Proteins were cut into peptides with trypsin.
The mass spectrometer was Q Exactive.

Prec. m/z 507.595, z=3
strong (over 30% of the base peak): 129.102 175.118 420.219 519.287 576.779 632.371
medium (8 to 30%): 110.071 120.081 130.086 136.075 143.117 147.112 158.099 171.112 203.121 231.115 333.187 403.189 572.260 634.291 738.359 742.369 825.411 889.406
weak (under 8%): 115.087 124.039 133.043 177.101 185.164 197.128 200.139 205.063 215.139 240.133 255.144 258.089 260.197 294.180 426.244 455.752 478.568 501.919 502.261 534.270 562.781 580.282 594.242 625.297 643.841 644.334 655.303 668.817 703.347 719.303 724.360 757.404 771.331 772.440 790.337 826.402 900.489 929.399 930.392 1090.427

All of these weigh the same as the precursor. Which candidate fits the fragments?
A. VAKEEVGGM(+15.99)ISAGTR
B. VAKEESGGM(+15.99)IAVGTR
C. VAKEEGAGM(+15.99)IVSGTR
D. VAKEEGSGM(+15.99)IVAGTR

Answer: C

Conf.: 0.99
Identified fragments: 420.22 = y4, 519.29 = y5, 632.37 = y6, 175.12 = y1, 742.37 = b8, 333.19 = y3, 889.41 = b9, 825.41 = b9-CH4SO, 143.12 = a2, 171.11 = b2, 403.19 = y4-NH3, 501.92 = p-NH3³⁺, 205.06 = int(GM(+15.99)), 200.14 = int(AK), 900.49 = y10-CH4SO, 502.26 = y5-NH3, 724.36 = b8-H2O